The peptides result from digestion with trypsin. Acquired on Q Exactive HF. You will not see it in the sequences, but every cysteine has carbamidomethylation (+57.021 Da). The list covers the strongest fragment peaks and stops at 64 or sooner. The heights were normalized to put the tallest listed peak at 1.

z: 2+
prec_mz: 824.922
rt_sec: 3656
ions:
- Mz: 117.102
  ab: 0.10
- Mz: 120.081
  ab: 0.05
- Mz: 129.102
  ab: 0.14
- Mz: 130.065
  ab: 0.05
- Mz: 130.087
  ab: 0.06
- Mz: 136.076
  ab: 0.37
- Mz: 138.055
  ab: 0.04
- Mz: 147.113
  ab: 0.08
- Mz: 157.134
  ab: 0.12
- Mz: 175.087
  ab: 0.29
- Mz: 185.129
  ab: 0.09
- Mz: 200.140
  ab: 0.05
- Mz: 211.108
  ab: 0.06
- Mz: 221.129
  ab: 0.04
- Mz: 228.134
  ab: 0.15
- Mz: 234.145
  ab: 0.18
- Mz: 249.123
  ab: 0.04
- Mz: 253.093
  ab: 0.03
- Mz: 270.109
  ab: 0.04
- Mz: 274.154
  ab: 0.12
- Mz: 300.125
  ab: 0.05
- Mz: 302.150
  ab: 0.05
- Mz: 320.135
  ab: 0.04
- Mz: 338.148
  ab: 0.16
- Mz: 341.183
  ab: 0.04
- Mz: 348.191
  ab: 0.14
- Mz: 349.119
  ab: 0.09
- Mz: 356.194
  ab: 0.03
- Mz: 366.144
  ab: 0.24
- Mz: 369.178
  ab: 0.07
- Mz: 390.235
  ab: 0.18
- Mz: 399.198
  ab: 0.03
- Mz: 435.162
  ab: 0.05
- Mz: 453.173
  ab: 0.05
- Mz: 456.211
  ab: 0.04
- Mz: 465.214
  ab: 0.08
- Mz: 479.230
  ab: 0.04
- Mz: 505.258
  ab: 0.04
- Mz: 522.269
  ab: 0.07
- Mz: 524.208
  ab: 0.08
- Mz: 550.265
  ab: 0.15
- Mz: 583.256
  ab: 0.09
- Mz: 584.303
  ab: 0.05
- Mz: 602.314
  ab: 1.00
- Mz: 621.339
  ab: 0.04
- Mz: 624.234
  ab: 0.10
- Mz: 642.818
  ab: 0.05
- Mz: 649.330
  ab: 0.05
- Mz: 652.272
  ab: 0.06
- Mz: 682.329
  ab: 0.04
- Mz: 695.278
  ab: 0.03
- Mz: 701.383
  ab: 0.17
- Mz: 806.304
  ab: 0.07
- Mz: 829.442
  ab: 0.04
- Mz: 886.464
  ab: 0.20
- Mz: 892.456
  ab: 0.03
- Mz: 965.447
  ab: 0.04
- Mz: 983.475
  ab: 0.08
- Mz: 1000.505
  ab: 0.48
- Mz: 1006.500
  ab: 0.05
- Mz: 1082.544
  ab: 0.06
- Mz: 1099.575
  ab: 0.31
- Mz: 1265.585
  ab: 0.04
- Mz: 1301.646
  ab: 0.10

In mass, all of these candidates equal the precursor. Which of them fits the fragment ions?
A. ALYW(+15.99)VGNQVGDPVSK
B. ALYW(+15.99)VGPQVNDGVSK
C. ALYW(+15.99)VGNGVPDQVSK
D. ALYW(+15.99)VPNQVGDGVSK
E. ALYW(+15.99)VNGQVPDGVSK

Answer: E (ALYW(+15.99)VNGQVPDGVSK).

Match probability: 0.90
Interpreted peaks: {"y1 +K": 147.113, "y2 +S": 234.145, "y4 +GV": 390.235, "y5 +D": 505.258, "y6 +P": 602.314, "y7 +V": 701.383, "y8 +Q": 829.442, "y9 +G": 886.464, "y10 +N": 1000.505, "y11 +V": 1099.575, "y12 +W(+15.99)": 1301.646, "b2 +AL": 185.129, "b3 +Y": 348.191, "b4 +W(+15.99)": 550.265, "b5 +V": 649.330, "y1-H2O": 129.102, "y1-NH3": 130.087, "y6-H2O": 584.303, "y10-NH3": 983.475, "y11-NH3": 1082.544, "y12-NH3 2+": 642.818, "a2": 157.134, "a4": 522.269, "a5": 621.339, "internal-QV-CO": 200.140, "internal-QV": 228.134, "internal-PDG": 270.109, "internal-W(+15.99)V-CO": 274.154, "internal-W(+15.99)V": 302.150, "internal-YW(+15.99)-CO": 338.148, "internal-YW(+15.99)": 366.144, "internal-VPDG": 369.178, "internal-VNGQ": 399.198, "internal-PDGVS": 456.211, "internal-YW(+15.99)V": 465.214, "internal-LYW(+15.99)": 479.230, "immonium Y": 136.076}